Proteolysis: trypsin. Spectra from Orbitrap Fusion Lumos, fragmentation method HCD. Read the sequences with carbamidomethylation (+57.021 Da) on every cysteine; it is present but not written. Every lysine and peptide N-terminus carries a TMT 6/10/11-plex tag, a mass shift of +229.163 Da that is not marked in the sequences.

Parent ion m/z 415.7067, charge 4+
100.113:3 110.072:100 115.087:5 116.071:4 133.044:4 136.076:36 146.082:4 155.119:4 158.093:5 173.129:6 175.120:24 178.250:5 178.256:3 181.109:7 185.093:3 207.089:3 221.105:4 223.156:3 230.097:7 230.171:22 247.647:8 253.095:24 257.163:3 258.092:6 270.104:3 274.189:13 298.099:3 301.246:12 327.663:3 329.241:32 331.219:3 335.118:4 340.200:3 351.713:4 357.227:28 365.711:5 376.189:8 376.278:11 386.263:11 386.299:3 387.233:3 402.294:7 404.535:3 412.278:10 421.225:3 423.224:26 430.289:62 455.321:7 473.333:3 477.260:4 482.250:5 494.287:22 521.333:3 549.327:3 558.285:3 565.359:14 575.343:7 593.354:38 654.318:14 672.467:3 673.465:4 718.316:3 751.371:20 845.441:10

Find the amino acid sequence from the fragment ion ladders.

Given a precursor m/z of 415.7067 and a charge of 4+, the neutral mass equals 1658.798 Da.

y series (read from the C-terminus; start 19.018, water plus a proton):
y1 175.120: +156.102 = R
y2 274.189: +99.069 = V
y3 421.225: +147.036 = M(+15.99)
y4 558.285: +137.060 = H
y5 718.316: +160.031 = C(+57.02)
From the last y ion up to MH+: 941.49 = a stretch that the mass alone does not identify

The b ladder begins at 1.007 (a proton) and is read from the N-terminus:
b1 329.241: +328.234 = V with the terminal +229.16
b2 430.289: +101.048 = T
b3 593.354: +163.065 = Y
b5 845.441: +252.087 = perhaps D + H (order unknown)

Between the cleavages of b 845.441 and y 718.316, by the precursor mass: 97.06 = P

That gives VTY<gap 252.087>PCHM[+15.9949]VR; these steps do not settle the rest.

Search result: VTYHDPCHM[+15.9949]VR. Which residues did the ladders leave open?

The gap of 252.087 is HD, calculated 252.086.
The peptide's calculated mass is 1658.786 Da.

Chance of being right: 99%
Assignments: 175.120: y(1)+, 274.189: y(2)+, 421.225: y(3)+, 558.285: y(4)+, 718.316: y(5)+, 329.241: b(1)+, 430.289: b(2)+, 593.354: b(3)+, 365.711: b(4)++, 845.441: b(5)+, 423.224: b(5)++, 158.093: y(1)-NH3+, 257.163: y(2)-NH3+, 357.227: y(3)-CH4SO+, 494.287: y(4)-CH4SO+, 654.318: y(5)-CH4SO+, 751.371: y(6)-CH4SO+, 412.278: b(2)-H2O+, 575.343: b(3)-H2O+, 301.246: a(1)+, 402.294: a(2)+, 565.359: a(3)+, 230.097: PC-CO internal, 253.095: HD internal, 258.092: PC internal, 270.104: CH-CO internal, 298.099: CH internal, 110.072: H immonium, 133.044: C(cam) immonium, 136.076: Y immonium, 230.171: cleaved tag